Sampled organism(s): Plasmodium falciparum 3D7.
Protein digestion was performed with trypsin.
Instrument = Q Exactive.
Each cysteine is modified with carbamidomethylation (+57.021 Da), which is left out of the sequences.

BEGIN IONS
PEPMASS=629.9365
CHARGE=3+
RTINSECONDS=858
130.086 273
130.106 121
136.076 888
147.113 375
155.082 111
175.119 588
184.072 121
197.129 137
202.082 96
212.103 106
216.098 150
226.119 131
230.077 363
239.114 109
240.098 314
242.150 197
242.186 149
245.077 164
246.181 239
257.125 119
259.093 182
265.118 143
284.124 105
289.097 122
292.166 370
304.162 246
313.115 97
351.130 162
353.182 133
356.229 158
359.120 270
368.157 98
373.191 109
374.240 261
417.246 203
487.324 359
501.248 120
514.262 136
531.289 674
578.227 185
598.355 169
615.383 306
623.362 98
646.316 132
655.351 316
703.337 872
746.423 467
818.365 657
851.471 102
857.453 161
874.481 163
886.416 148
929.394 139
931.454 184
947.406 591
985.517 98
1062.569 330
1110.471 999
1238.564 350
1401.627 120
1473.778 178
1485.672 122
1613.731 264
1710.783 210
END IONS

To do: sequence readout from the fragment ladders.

The neutral mass calculated from the precursor m/z 629.9365 and charge 3+ is 1886.788 Da.

y series | from C-terminus | start H2O + H+ (19.018):
y1 175.119: +156.101 = R
y2 304.162: +129.043 = E
y3 417.246: +113.084 = L/I
y4 531.289: +114.043 = N
y5 646.316: +115.027 = D
y6 703.337: +57.021 = G
y7 818.365: +115.028 = D
y8 947.406: +129.041 = E
y9 1110.471: +163.065 = Y
y10 1238.564: +128.093 = K
y11 1401.627: +163.063 = Y
What remains between the final y ion and the whole peptide (MH+)? 486.17 = residues left unassigned

The steps fix [486.17 Da]YKYEDGDNLER, where a mass stands for residues that they leave open. Each L may be isoleucine.

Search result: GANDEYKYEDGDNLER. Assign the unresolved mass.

- GANDE: calculated 486.171, observed 486.17
Peptide mass: 1886.792 Da (calculated).

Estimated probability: 99%
What each peak is:
175.119  y1
304.162  y2
417.246  y3
531.289  y4
646.316  y5
703.337  y6
818.365  y7
947.406  y8
1110.471  y9
1238.564  y10
1401.627  y11
514.262  y4-NH3
929.394  y8-H2O
202.082  int. ND-CO
230.077  int. ND
245.077  int. DE
292.166  int. YK
359.120  int. NDE
136.076  imm Y